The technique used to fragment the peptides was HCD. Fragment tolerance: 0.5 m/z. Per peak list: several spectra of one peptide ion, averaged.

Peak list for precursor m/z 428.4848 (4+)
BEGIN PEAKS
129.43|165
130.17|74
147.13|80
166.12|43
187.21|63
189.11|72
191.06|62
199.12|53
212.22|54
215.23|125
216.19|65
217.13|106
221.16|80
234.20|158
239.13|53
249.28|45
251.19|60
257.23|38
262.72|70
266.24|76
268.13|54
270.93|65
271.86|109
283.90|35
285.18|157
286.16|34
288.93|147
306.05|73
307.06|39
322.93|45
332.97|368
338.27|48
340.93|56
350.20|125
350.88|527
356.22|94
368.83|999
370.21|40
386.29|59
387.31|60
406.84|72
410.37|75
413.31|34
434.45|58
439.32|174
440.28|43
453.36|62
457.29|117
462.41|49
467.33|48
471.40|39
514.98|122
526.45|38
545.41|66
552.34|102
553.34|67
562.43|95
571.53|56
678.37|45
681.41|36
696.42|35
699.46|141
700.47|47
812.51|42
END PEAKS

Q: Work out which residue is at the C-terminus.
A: The residue is lysine (K).

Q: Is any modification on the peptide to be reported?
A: No, none to report.

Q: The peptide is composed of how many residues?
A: A total of 15 residues.

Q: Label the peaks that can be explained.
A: y1 +K 147.13, y2 +S 234.20, y4 +TV 434.45, y5 +Q 562.43, y6 +H 699.46, y6²⁺ 350.20, y7 +I 812.51, y7²⁺ 406.84, y7³⁺ 271.86, y8²⁺ +E 471.40, y9²⁺ +S 514.98, y10²⁺ +L 571.53, b3 +AFH 356.22, b4 +T 457.29, y1-NH3 130.17, y2-NH3 217.13, b4-H2O 439.32, b5-H2O 552.34, b4-H2O isotope 440.28, y6 isotope 700.47

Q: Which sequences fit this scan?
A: AFHTILSEIHQTVSK (confidence 99%)